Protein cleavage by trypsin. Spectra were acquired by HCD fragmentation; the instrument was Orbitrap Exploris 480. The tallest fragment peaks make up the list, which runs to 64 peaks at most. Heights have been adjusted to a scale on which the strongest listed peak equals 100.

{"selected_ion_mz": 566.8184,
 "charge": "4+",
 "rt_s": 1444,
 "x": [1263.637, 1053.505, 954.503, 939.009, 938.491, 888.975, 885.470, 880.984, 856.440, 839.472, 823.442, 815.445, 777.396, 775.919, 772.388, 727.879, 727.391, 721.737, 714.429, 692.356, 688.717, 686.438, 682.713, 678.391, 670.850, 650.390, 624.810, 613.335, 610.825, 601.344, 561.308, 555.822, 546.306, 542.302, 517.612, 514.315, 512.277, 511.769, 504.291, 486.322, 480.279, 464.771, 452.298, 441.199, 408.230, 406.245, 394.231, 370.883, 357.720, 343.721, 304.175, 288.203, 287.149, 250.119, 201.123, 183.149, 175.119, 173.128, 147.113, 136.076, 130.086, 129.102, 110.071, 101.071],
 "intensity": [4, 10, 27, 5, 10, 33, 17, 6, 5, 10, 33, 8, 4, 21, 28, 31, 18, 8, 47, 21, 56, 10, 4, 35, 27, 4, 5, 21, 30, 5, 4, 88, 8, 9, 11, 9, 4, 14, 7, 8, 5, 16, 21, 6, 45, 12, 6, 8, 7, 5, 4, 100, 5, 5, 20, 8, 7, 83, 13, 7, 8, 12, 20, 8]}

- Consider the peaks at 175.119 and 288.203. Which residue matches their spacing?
  Gap of 113.084 observed, consistent with residue mass 113.084 for leucine or isoleucine (L/I).

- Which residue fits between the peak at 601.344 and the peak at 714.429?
  The residue matching the gap of 113.085 is leucine or isoleucine (L/I), residue mass 113.084.

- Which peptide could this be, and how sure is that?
  TVFRPLPLDDPTQRKPDIR
Confidence: 0.99

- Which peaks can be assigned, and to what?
  175.119: y1, 288.203: y2, 555.822: y9²⁺, 370.883: y9³⁺, 613.335: y10²⁺, 670.850: y11²⁺, 727.391: y12²⁺, 775.919: y13²⁺, 517.612: y13³⁺, 880.984: y15²⁺, 688.717: y17³⁺, 721.737: y18³⁺, 201.123: b2, 504.291: b4, 601.344: b5, 714.429: b6, 357.720: b6²⁺, 406.245: b7²⁺, 173.128: a2, 686.438: a6, 304.175: internal FR, 441.199: internal PLDD, 514.315: internal FRPL, 101.071: imm(Q)
Looks chimeric with: RVPVPEHIYEYAVK, charge 3, m/z 567.31; its peaks: 147.113: y1, 452.298: b4, 480.279: y4, 678.391: b6, 772.388: y6, 885.470: y7